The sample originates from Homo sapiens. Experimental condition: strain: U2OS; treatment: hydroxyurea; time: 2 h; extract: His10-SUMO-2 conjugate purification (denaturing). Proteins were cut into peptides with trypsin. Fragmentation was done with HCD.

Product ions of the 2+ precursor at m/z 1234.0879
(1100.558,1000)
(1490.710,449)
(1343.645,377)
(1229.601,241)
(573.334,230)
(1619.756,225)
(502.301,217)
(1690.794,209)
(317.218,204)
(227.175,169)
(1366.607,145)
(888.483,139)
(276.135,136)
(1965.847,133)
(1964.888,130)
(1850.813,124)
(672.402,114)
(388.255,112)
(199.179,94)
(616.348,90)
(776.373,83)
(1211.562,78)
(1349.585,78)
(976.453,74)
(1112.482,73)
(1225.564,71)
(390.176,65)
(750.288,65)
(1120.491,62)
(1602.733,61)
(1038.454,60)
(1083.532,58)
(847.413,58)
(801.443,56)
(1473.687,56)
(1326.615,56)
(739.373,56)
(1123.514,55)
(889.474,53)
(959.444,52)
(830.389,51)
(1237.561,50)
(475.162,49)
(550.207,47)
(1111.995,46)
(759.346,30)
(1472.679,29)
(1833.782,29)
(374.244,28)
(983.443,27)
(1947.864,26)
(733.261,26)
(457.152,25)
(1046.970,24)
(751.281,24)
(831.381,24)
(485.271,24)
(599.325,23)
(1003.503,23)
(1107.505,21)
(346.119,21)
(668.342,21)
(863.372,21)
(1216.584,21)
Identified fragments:
y3: 317.22
y4: 388.26
y6: 573.33
y7: 672.40
y8: 801.44
y9: 888.48
y10: 1003.50
y11: 1100.56
y12: 1229.60
y13: 1343.65
y14: 1490.71
y15: 1619.76
y16: 1690.79
y17: 1850.81
y19++: 1046.97
y20++: 1120.49
b2: 227.18
b3: 374.24
b4: 502.30
b5: 616.35
b6: 776.37
b7: 847.41
b8: 976.45
b9: 1123.51
b10: 1237.56
b11: 1366.61
y11-NH3: 1083.53
y13-NH3: 1326.62
y14-NH3: 1473.69
y15-NH3: 1602.73
y17-NH3: 1833.78
y19-NH3++: 1038.45
y20-NH3++: 1112.00
b4-NH3: 485.27
b6-NH3: 759.35
b7-NH3: 830.39
b11-NH3: 1349.59
a2: 199.18
internal FQ: 276.14
internal NC[+57.0215]A: 346.12
internal FQN: 390.18
internal NC[+57.0215]AE: 475.16
internal FQNC[+57.0215]: 550.21
Top candidate: LIFQNC[+57.0215]AEFNEPDSEVANAGIK isolated at M+1 (90%)
Molecular formula: C107H164N28O37S | Source protein: Transcription intermediary factor 1-alpha (TRIM24, O15164) | Position in protein: 971-992 | Species: Homo sapiens | Neutral mass: 2466.161 Da (M+1 peak) | Order taken from the database: A17-N18, G20-K22